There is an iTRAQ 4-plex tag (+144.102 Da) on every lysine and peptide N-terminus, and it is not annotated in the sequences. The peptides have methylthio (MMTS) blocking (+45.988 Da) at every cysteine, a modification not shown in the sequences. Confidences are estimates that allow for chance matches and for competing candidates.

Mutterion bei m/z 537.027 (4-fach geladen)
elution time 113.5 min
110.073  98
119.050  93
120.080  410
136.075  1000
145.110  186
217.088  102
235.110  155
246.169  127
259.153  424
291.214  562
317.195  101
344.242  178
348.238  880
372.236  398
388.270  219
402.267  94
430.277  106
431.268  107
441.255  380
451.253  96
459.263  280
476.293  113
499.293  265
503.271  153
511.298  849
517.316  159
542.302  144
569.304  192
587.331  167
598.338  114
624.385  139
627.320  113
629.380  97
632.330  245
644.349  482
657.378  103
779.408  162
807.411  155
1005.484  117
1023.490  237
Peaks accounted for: 291.214 is y1 +K; 348.238 is y2 +G; 511.298 is y3 +Y; 624.385 is y4 +I; 259.153 is b1 +N; 372.236 is b2 +L; 459.263 is b3 +S; 587.331 is b4 +Q; 644.349 is b5 +G; 807.411 is b6 +Y; 1023.490 is b8 +TD; 441.255 is b3-H2O; 627.320 is b5-NH3; 1005.484 is b8-H2O; 344.242 is a2; 431.268 is a3; 235.110 is int. FS; 120.080 is Imm-F; 136.075 is Imm-Y; 145.110 is cleaved tag
Interpretation: NLSQGYTDFSTYIYGK [99%]
Molecular formula: C93[13C]6H145N21[15N]2O30
Theoretical neutral mass: 2144.0670 Da
Intensity explained: 72%
Backbone bonds with an ion: 11 of 15
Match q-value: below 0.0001
Precursor neutral mass: 2144.079 Da

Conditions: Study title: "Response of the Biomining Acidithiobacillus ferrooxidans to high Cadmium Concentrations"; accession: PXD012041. This one is from Acidithiobacillus ferrooxidans ATCC 53993. The sample: strain: ATCC 53993; material: cells; itraq mix: control (114), adapted to 100 mM CdSO4 (115), 60 min shock in 75 mM CdSO4 (116). The enzyme used for digestion was trypsin. The mass spectrometer used for acquisition was TripleTOF 5600.